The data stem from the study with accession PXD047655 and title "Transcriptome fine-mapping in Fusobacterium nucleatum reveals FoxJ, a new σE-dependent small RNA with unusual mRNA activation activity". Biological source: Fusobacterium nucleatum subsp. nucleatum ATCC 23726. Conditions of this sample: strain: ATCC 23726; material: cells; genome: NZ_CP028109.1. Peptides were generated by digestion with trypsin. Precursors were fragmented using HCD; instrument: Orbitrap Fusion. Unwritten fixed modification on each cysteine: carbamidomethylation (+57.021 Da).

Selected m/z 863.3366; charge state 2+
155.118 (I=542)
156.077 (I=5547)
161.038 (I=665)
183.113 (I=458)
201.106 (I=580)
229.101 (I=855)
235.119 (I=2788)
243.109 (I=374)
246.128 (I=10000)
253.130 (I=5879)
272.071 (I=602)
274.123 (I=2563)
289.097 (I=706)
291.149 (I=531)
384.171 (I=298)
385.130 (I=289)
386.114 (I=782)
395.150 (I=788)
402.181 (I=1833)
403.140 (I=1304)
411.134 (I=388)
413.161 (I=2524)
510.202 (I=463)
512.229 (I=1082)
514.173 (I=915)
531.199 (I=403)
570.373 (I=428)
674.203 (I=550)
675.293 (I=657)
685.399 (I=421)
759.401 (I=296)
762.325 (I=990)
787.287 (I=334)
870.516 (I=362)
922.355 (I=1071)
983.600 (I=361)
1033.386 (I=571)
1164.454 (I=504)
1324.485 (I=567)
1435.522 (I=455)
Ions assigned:
  156.077 y1 +H
  253.130 y2 +P
  413.161 y3 +C
  512.229 y4 +V
  675.293 y5 +Y
  762.325 y6 +S
  922.355 y7 +C
  1164.454 y9 +NQ
  1324.485 y10 +C
  274.123 b2 +CI
  402.181 b3 +Q
  235.119 y2-H2O
  395.150 y3-H2O
  1033.386 y8-NH3
  1435.522 y11-NH3
  384.171 b3-H2O
  787.287 b6-NH3
  246.128 a2
  243.109 int NQ
  289.097 int QC
  403.140 int QCN
  411.134 int CSY
  510.202 int CSYV
  531.199 int QCNQ
Possible identities:
  CIQCNQCSYVCPH | confident, 99%
Mass error: +3.4 ppm | Matched intensity: 83% | Bond coverage: 10 of 12 | Neutral mass: 1724.659 Da